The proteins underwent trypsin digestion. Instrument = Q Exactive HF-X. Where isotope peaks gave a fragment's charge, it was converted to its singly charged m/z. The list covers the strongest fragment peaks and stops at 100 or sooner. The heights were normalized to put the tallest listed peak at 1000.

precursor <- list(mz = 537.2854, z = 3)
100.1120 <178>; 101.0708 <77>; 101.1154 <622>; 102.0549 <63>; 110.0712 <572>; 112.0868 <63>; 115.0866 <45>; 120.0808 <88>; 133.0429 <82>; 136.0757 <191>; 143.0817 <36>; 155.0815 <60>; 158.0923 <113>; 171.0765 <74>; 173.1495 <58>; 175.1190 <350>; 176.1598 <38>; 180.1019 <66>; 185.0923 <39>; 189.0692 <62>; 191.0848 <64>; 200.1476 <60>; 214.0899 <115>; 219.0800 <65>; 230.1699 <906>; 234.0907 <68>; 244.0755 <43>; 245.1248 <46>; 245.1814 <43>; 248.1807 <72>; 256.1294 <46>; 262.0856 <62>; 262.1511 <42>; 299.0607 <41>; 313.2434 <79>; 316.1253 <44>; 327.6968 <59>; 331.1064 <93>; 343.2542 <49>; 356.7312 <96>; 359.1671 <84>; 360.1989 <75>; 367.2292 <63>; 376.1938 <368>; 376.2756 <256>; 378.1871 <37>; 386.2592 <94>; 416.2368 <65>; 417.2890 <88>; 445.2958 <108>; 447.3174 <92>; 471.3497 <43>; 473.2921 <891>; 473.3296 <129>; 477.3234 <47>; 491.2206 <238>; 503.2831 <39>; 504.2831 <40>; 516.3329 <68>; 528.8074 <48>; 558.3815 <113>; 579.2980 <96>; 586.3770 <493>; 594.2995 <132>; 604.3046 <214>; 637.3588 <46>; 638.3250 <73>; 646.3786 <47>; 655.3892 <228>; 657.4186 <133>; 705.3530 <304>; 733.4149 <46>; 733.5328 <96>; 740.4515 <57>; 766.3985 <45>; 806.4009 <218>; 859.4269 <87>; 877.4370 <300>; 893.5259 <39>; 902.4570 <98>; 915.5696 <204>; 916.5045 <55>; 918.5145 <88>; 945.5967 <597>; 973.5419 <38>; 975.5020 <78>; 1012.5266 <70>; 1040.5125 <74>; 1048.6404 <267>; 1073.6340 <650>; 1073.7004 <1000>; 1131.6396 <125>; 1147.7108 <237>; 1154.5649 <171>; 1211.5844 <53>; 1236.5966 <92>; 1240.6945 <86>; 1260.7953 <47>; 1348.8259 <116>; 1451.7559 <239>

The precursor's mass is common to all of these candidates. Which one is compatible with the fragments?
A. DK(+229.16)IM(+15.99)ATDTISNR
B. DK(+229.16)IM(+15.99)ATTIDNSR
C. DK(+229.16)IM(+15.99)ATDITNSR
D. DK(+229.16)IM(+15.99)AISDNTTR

The peptide is DK(+229.16)IM(+15.99)ATTIDNSR (B). How many b and y ions does each candidate match? 8 for A, 11 for B, 9 for C and 6 for D.

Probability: 0.99
Marked peaks: 112.09 -> immonium R-NH3; 158.09 -> y1-NH3; 175.12 -> y1; 230.17 -> cleaved tag; 245.12 -> y2-NH3; 262.15 -> y2; 359.17 -> y3-NH3; 376.19 -> y3; 445.30 -> a2; 473.29 -> b2; 491.22 -> y4; 558.38 -> a3; 586.38 -> b3; 604.30 -> y5; 705.35 -> y6; 733.41 -> b4; 740.45 -> b5-CH4SO; 806.40 -> y7; 859.43 -> y8-H2O; 877.44 -> y8